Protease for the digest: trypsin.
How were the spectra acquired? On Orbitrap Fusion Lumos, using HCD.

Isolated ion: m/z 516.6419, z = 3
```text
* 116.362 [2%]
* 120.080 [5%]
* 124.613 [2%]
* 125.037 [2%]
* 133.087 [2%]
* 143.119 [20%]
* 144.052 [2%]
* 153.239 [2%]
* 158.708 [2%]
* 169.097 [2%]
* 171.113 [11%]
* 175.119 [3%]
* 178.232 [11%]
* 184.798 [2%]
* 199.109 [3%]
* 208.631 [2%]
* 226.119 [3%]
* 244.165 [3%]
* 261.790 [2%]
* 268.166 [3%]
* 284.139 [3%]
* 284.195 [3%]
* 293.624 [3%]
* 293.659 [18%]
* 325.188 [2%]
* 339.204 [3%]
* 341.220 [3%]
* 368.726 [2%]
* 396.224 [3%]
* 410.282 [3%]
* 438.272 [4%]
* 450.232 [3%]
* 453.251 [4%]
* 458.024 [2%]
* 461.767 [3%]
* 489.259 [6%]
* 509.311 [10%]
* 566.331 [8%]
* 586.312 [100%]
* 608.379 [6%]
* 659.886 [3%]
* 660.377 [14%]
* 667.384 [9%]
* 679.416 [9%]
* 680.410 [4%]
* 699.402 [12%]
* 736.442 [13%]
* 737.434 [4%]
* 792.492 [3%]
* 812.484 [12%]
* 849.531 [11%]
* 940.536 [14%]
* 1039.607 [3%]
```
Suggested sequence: AVLGPAVQLLPWQR
Confidence: 99%
Mods: none
Explained intensity: 70%
Bonds covered: 11 of 13
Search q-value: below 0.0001
Residues the ladder does not order: A1-V2, W12-Q13
Peak assignments: 175.119 = y1, 489.259 = y3, 586.312 = y4, 293.659 = y4²⁺, 699.402 = y5, 812.484 = y6, 940.536 = y7, 1039.607 = y8, 171.113 = b2, 284.195 = b3, 341.220 = b4, 438.272 = b5, 509.311 = b6, 608.379 = b7, 736.442 = b8, 849.531 = b9, 143.119 = a2, 169.097 = internal PA, 226.119 = internal GPA, 268.166 = internal LGP, 284.139 = internal PW, 325.188 = internal GPAV, 339.204 = internal LGPA, 396.224 = internal PAVQ